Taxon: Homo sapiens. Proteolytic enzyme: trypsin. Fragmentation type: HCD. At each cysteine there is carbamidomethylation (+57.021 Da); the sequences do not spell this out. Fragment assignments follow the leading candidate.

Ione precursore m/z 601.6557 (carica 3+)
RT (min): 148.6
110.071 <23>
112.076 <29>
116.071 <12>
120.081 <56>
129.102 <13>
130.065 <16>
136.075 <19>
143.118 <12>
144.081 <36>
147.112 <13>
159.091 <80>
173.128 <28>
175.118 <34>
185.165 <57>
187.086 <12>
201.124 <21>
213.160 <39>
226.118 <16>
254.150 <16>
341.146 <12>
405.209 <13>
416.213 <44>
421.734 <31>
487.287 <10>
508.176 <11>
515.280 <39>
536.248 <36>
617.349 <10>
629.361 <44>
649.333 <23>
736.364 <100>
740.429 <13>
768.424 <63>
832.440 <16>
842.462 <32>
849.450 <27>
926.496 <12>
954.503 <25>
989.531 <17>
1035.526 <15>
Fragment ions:
mz,ion
175.118,y(1)
405.209,y(3)
536.248,y(4)
649.333,y(5)
736.364,y(6)
849.450,y(7)
1035.526,y(8)
768.424,b(7)
954.503,b(8)
143.118,a(1)
740.429,a(7)
159.091,W immonium
Best hit: [+42.0106]-KGTDVPKWISIMTER
Probability correct: 85%
Other contenders: KGTDVPK[+42.0106]WISIMTER (confidence 15%)
The site of the modification is ambiguous.
PTMs: acetylation on the N-terminus
Formula: C80H131N21O24S
Error: +3.1 ppm
Measured neutral mass: 1801.945 Da